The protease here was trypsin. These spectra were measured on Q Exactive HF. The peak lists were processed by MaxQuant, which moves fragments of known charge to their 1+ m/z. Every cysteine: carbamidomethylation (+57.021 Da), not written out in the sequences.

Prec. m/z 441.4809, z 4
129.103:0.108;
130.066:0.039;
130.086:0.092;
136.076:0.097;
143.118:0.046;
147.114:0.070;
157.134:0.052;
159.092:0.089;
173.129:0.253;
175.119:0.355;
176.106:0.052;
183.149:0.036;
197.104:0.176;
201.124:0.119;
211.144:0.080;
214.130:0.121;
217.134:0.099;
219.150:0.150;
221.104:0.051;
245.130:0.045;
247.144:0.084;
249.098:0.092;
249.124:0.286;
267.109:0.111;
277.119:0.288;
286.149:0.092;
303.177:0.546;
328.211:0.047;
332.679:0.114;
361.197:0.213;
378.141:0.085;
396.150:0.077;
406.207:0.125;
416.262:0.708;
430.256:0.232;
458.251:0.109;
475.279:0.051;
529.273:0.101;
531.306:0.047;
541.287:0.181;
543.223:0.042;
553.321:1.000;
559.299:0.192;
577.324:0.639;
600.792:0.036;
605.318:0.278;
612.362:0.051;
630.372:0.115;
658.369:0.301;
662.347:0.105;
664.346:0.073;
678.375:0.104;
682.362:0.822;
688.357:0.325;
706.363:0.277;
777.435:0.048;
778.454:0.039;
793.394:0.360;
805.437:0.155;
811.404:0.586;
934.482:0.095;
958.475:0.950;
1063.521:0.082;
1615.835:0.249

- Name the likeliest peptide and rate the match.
  FGRPFTVFEEHIQR (99%)

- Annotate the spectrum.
  175.119 = y1; 303.177 = y2; 416.262 = y3; 553.321 = y4; 682.362 = y5; 811.404 = y6; 406.207 = y6²⁺; 958.475 = y7; 529.273 = y8²⁺; 1615.835 = y13; 361.197 = b3; 458.251 = b4; 605.318 = b5; 706.363 = b6; 805.437 = b7; 286.149 = y2-NH3; 664.346 = y5-H2O; 332.679 = y5-H2O²⁺; 793.394 = y6-H2O; 688.357 = b6-H2O; 430.256 = a4; 577.324 = a5; 678.375 = a6; 777.435 = a7; 173.129 = internal TV-CO; 201.124 = internal TV; 214.130 = internal GR; 217.134 = internal PF-CO; 219.150 = internal VF-CO; 245.130 = internal PF; 247.144 = internal VF; 249.098 = internal EH-H2O; 249.124 = internal FT; 267.109 = internal EH; 277.119 = internal FE; 378.141 = internal EEH-H2O; 396.150 = internal EEH; 543.223 = internal FEEH